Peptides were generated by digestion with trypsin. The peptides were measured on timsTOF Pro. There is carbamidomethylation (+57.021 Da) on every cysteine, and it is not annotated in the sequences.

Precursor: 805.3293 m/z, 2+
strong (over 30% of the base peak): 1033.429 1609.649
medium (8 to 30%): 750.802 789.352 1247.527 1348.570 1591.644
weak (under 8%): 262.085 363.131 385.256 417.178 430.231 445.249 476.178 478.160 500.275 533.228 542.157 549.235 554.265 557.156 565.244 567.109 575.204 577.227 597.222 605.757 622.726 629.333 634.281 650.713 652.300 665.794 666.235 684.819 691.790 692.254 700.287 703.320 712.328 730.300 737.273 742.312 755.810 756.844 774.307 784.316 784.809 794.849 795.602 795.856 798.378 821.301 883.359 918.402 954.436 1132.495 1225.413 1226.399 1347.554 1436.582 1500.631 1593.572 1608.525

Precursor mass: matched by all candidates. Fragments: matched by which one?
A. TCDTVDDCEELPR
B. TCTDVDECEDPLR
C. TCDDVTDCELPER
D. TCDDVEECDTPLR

Answer: B, TCTDVDECEDPLR. Totals of matched b and y ions: 10 for A, 16 for B, 4 for C and 4 for D.

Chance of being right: 99%
Interpreted peaks: 1609.649 (prec), 1033.429 (y8), 1348.570 (y11), 1247.527 (y10), 789.352 (y6), 1132.495 (y9), 577.227 (b5), 918.402 (y7), 549.235 (a5), 692.254 (b6), 821.301 (b7), 385.256 (y3), 478.160 (b4), 629.333 (y5), 1225.413 (b10), 363.131 (b3), 476.178 (int. CTDV), 500.275 (y4), 665.794 (y11-H2O^2+), 262.085 (b2)